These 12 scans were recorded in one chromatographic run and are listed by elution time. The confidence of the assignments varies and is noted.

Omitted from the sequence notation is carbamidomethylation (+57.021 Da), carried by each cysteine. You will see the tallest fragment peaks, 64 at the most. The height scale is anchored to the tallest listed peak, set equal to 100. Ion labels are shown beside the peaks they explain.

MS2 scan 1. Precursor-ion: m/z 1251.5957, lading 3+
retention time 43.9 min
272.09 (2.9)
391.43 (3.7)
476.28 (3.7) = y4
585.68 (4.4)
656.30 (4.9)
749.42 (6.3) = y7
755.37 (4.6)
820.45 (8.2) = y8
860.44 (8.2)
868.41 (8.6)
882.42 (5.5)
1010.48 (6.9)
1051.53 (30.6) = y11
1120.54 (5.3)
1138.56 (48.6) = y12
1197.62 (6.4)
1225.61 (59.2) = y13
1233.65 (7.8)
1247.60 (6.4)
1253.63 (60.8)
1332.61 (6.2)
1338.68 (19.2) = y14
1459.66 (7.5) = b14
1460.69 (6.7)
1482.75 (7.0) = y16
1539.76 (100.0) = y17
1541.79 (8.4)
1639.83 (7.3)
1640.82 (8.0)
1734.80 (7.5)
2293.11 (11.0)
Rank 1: TVLCGTCGQPADKAPASGSGAQVGGSISSGSSASSVTVTR (confidence 90%)

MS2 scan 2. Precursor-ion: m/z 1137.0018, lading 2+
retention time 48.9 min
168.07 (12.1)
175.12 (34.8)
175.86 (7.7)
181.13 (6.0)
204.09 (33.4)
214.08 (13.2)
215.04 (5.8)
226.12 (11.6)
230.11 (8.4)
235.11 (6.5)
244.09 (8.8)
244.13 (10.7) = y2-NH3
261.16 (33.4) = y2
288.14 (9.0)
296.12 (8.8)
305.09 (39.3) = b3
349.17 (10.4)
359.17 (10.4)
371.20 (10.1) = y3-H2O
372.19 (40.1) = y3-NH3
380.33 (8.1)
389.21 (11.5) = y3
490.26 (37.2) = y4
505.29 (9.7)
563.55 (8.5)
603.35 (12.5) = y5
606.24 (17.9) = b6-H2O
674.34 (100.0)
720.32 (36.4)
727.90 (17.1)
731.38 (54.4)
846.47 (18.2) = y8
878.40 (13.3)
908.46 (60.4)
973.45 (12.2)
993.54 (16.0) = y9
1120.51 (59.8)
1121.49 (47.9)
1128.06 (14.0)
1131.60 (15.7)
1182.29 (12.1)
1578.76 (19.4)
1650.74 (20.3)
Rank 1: SCGFTAACCQHFGSVLTQNK (confidence 90%)

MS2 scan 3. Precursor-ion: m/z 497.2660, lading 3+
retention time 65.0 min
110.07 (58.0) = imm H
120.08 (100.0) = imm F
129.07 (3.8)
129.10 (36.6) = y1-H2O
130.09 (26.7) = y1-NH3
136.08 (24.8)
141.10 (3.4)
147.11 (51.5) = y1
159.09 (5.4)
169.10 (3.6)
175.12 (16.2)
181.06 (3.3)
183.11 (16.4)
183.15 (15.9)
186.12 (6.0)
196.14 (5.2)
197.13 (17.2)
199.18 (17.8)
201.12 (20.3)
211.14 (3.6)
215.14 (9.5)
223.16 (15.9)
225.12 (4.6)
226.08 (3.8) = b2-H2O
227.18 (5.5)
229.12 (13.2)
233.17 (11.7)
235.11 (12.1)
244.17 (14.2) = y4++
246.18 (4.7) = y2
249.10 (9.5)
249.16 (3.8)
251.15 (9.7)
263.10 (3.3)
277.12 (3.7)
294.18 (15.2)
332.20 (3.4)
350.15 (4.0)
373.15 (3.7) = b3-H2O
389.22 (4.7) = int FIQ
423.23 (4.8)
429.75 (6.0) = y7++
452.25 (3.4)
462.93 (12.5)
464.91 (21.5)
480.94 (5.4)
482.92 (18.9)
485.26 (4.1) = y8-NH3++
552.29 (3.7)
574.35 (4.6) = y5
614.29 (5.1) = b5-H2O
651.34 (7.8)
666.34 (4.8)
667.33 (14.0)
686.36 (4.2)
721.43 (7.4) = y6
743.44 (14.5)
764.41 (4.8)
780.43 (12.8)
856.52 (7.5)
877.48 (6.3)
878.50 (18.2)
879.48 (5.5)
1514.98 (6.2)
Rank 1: QDFIQHFSQIVK (confidence 99%)

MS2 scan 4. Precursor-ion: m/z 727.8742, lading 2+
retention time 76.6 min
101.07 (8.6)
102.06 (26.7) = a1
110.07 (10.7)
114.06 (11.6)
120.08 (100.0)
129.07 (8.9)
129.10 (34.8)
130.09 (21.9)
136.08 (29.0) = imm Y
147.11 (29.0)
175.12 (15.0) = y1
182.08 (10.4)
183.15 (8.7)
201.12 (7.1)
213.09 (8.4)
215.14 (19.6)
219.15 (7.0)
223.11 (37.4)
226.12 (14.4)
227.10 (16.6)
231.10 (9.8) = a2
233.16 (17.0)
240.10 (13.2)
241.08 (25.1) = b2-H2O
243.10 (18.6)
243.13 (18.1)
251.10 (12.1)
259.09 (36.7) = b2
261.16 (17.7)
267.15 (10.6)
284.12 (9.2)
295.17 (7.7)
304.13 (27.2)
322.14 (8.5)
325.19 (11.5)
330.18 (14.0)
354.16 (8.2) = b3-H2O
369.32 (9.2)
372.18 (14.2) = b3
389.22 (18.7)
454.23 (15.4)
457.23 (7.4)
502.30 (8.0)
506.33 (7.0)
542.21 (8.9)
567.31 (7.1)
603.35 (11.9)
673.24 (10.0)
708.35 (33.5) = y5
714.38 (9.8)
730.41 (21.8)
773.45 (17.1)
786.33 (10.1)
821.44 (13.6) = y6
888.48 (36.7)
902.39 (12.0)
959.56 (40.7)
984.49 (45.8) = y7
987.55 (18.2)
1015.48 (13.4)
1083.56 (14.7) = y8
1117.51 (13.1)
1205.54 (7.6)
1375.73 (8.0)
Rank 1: EELVYLPCIYR (confidence 99%)

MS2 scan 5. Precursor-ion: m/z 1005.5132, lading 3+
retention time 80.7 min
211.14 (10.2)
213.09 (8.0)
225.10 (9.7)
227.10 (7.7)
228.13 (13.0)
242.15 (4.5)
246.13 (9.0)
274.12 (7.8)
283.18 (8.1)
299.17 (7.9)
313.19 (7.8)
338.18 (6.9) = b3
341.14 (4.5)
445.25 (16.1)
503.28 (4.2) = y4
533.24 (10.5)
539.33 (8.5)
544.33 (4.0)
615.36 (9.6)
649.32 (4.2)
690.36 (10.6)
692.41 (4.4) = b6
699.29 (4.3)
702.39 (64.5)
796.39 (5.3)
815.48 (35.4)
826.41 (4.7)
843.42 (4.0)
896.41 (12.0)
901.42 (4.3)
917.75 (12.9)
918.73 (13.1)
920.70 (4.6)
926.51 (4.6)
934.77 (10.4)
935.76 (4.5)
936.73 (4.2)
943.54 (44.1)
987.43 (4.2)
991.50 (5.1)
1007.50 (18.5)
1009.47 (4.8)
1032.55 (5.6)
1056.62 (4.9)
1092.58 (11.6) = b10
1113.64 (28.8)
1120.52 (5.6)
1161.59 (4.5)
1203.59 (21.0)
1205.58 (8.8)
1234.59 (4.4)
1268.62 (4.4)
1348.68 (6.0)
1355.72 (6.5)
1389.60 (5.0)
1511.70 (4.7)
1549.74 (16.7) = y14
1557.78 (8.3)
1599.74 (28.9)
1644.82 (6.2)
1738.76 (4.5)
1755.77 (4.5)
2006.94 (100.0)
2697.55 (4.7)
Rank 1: THVLQLANTNPLYPDFSTSANNIQIDK (confidence 60%)

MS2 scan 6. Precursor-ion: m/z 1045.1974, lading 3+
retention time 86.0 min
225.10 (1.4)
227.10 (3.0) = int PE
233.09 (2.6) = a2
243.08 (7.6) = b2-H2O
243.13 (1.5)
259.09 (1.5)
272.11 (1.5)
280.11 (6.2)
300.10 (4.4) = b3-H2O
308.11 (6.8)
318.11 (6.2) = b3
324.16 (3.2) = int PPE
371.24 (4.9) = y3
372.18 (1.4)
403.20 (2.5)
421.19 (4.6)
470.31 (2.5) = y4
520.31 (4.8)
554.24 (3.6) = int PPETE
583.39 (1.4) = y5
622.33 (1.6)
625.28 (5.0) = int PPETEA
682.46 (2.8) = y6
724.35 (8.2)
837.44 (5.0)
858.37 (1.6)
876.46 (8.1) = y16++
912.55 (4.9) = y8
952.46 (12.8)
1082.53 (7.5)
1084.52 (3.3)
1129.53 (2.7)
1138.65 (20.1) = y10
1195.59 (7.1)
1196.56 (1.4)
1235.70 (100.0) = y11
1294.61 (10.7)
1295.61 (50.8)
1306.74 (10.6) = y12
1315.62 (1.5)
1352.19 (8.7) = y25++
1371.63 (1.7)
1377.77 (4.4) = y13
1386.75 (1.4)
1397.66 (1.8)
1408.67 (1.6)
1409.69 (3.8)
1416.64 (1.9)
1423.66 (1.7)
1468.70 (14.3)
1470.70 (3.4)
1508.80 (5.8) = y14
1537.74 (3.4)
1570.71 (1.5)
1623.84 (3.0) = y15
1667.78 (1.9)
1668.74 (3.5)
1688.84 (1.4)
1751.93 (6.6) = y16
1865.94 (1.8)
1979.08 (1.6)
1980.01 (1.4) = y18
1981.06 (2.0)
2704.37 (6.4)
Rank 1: EMGLPPETEAVLDKDMAAPPETEVIVPVR (confidence 99%)

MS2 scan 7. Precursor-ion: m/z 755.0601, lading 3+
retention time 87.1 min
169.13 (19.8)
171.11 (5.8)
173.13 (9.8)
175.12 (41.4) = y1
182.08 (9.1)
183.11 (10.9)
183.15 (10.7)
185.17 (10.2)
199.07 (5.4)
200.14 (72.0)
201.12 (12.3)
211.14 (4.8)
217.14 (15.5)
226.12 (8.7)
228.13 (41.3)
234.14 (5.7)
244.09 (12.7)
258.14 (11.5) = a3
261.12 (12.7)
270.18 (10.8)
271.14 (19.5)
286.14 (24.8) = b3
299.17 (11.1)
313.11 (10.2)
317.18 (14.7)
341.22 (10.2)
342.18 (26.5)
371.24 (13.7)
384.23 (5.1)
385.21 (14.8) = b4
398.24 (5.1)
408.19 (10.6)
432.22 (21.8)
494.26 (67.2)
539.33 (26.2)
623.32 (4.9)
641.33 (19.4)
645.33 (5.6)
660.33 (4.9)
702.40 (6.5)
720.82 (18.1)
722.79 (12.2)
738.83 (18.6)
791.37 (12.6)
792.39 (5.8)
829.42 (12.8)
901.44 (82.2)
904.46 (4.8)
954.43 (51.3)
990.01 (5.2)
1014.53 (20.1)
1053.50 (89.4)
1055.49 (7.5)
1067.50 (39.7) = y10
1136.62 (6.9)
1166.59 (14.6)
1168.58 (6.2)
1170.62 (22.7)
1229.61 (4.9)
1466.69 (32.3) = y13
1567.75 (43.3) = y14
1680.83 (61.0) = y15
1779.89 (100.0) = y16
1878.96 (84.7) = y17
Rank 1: GDIVVVLTGWRPGSGFTNTMR (confidence 90%)
Likely interfering peptide: NIIGVIPYFPYSK/2 at m/z 755.92, with 228.13 = b2, 234.14 = y2, 341.22 = b3, 398.24 = b4, 494.26 = y4, 641.33 = y5, 901.44 = y7, 1014.53 = y8, 1170.62 = y10

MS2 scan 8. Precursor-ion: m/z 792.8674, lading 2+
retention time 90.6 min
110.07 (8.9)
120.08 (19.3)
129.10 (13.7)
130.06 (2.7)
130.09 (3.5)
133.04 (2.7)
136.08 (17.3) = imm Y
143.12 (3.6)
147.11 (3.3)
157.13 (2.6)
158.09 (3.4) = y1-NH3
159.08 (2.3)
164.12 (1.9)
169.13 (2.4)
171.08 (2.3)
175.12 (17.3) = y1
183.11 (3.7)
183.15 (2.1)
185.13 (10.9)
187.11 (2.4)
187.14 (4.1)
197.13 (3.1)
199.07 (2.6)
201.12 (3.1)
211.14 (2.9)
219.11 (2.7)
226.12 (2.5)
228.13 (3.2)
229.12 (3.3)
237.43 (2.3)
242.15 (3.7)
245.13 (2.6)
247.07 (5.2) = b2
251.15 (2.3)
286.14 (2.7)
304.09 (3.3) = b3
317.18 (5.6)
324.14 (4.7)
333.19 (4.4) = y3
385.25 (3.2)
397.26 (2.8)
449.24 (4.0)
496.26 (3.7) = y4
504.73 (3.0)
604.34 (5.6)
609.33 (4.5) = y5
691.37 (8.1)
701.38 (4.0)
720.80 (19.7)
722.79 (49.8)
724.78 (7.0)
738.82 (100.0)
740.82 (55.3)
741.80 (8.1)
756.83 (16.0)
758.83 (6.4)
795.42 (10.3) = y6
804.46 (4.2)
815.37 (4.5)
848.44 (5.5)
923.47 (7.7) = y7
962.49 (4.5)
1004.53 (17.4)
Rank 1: DMGLNMQWLYSAR (confidence 90%)
Likely interfering peptide: KVEEDTMTEQALEALSASLGTR/3 at m/z 793.73, with 604.34 = y6, 691.37 = y7, 804.46 = y8, 1004.53 = y10

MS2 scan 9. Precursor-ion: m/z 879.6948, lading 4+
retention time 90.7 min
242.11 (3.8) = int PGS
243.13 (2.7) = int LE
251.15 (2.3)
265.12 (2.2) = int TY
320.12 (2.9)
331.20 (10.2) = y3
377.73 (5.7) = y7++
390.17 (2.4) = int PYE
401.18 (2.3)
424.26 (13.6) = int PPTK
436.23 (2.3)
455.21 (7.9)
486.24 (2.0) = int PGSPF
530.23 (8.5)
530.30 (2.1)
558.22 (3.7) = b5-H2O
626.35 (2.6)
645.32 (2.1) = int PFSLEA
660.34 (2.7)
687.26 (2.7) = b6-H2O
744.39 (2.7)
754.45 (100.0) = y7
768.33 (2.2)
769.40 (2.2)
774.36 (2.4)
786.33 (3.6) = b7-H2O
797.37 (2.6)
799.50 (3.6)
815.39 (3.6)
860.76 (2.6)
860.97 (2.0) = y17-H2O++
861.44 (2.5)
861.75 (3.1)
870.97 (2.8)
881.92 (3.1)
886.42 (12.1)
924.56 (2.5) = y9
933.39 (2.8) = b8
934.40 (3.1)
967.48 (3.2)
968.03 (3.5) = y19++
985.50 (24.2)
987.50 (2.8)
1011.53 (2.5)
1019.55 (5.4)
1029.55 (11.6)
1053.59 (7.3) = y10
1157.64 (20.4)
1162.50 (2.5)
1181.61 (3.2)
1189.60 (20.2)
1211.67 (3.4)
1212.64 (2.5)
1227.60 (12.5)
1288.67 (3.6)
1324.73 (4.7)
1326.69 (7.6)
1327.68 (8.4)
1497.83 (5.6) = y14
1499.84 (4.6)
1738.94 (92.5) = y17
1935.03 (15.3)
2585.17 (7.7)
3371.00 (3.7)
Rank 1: EEGPYEVEVTYDGIPVPGSPFSLEAVPPTKPSK (confidence 90%)

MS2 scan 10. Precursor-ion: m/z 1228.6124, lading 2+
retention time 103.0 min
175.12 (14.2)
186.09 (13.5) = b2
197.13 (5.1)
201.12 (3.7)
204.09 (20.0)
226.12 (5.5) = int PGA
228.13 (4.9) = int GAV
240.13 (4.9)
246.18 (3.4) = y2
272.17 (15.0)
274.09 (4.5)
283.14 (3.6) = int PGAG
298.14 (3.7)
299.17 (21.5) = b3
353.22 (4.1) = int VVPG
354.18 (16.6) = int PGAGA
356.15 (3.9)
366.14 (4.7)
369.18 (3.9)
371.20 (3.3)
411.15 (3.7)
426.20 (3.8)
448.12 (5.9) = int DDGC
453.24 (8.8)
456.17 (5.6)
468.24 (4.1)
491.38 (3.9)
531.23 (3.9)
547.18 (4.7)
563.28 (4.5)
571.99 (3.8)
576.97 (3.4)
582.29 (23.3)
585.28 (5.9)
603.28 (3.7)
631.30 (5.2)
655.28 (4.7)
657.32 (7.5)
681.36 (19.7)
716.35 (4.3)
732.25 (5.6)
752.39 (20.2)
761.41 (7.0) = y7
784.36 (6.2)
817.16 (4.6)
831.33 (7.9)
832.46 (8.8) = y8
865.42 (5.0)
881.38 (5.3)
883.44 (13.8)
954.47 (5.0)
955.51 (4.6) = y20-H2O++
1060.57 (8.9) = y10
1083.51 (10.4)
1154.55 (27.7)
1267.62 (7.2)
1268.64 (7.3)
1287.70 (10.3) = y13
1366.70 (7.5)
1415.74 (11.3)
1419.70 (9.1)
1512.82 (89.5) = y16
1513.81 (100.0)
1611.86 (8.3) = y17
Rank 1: NAIDDGCVVPGAGAVEVAMAEALVK (confidence 90%)

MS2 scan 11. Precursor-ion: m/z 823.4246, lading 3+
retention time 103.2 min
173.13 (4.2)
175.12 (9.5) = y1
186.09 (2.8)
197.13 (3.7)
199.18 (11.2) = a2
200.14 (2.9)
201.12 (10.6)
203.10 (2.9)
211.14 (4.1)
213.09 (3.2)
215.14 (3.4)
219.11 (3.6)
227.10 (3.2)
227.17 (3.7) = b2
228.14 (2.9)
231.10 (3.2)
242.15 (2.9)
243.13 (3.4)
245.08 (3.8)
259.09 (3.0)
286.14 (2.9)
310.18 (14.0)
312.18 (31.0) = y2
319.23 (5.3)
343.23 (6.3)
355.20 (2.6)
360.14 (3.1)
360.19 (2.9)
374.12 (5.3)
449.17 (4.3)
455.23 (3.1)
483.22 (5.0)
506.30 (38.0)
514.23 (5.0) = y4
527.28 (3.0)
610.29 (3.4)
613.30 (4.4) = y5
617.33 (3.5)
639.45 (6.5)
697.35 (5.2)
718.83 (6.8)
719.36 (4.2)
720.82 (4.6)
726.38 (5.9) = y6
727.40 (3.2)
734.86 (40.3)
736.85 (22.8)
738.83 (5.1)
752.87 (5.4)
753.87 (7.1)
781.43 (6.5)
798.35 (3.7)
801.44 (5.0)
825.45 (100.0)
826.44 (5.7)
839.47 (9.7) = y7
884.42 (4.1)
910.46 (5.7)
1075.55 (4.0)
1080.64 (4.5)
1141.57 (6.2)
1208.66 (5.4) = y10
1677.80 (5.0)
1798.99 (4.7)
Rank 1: ILDEEVFEGDIQQLLLVSDHR (confidence 90%)

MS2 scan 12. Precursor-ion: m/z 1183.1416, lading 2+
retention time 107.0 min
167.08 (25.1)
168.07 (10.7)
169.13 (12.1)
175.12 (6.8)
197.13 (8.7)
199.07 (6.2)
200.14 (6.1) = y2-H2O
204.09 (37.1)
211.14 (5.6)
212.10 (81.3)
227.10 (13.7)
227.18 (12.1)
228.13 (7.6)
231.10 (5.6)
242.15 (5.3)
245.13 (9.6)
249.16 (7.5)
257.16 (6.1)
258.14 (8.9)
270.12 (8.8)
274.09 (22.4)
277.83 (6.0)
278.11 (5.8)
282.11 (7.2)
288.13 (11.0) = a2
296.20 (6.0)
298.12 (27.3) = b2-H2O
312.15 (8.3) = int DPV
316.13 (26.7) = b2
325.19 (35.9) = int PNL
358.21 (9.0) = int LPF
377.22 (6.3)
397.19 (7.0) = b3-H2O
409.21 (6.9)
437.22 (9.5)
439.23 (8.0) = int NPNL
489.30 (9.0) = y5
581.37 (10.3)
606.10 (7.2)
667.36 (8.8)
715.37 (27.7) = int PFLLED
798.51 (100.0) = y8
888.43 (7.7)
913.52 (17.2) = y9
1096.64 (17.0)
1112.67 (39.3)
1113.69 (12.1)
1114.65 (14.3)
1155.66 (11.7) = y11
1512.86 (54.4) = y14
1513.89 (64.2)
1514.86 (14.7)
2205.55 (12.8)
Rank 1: EWVNPNLPFLLEDPVLSAIAK (confidence 90%)

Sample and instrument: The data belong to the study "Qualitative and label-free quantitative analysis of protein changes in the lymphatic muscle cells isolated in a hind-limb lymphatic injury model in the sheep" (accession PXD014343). Sample: Ovis aries. In a sheep model of lymphatic injury, one of two parallel hind-limb lymphatic collecting vessels was ligated while the contralateral limb served as internal control. Lymphatic muscle cells were grown out from remodeled and control vessels, pooled by leg of origin across three sheep, and compared by label-free bottom-up proteomics to assess mitochondrial dysfunction and oxidative stress. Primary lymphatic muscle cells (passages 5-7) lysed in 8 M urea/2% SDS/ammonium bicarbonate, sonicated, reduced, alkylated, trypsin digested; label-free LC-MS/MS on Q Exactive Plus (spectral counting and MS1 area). Sample details: material: primary lymphatic muscle cells (cultured); medium: DMEM high glucose with 10% fetal bovine serum; pooling: cells pooled from three sheep by leg of origin. Proteolysis: trypsin.